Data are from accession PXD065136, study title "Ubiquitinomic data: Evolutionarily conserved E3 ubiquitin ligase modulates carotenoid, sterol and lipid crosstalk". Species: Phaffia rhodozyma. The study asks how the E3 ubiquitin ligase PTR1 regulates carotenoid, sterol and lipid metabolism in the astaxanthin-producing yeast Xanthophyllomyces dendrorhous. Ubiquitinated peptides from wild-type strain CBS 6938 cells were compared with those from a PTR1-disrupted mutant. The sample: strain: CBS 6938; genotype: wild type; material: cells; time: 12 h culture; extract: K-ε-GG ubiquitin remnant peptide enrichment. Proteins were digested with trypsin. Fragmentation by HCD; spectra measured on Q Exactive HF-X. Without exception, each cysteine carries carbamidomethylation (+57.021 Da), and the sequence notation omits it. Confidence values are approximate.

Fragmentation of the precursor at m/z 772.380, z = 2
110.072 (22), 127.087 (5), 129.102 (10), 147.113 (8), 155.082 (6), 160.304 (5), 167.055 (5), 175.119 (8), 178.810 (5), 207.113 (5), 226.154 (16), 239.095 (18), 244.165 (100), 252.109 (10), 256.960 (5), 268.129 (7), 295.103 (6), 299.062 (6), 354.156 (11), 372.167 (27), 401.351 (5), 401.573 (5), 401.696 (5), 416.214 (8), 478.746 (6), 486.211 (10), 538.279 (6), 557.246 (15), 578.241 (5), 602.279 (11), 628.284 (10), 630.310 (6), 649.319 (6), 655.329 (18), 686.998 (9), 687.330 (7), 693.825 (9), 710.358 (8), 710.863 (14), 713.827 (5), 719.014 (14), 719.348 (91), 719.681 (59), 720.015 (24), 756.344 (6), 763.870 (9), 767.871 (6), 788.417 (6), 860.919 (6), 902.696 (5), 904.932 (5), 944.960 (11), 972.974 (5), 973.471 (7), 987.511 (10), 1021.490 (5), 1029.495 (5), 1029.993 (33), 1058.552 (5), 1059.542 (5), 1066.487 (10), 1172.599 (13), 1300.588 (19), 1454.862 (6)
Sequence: AYHNAAQTASIGDPK
Certainty: 0.99
PTMs: none; Bonds covered: 9 of 14; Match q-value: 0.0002; From protein: T-complex protein 1 subunit alpha (A0A0F7SK06); Neutral mass: 1542.745 Da; Stretches of unproven order: A1-Y2, T8-I11, G12-D13
Interpreted peaks: 110.07 [immonium H], 129.10 [y_1-H2O], 147.11 [y_1], 207.11 [a_2], 226.15 [y_2-H2O], 244.17 [y_2], 354.16 [b_3-H2O], 372.17 [b_3], 416.21 [y_4], 486.21 [b_4], 557.25 [b_5], 628.28 [b_6], 655.33 [y_13 2+], 756.34 [b_7], 763.87 [precursor-NH3 2+], 788.42 [y_8], 987.51 [y_10], 1058.55 [y_11], 1172.60 [y_12], 1300.59 [b_13]